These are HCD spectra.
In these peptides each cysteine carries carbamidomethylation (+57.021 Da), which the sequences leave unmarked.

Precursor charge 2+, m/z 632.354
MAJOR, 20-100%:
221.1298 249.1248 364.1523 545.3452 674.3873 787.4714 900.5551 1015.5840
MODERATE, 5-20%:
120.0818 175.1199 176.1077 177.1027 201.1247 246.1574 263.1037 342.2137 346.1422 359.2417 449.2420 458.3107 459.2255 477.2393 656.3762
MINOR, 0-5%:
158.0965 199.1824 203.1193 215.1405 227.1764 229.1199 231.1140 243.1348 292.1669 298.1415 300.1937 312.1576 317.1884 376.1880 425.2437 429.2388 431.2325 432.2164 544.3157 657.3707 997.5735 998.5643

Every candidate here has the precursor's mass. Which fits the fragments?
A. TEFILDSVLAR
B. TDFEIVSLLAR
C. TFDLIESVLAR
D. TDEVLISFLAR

C
Matched b and y ions by option: 5 for A, 5 for B, 12 for C and 3 for D.

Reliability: 99%
Annotated peaks:
  120.0818 imm F
  175.1199 y1
  199.1824 internal-LI-28
  201.1247 internal-DL-28
  215.1405 internal-IE-28
  221.1298 a2
  227.1764 internal-LI
  229.1199 internal-DL
  231.1140 b2-18
  243.1348 internal-IE
  246.1574 y2
  249.1248 b2
  263.1037 internal-FD
  300.1937 internal-SVL
  342.2137 y3-17
  346.1422 b3-18
  359.2417 y3
  364.1523 b3
  376.1880 internal-FDL
  429.2388 internal-IESV
  449.2420 a4
  458.3107 y4
  459.2255 b4-18
  477.2393 b4
  545.3452 y5
  656.3762 y6-18
  674.3873 y6
  787.4714 y7
  900.5551 y8
  997.5735 y9-18
  998.5643 y9-17
  1015.5840 y9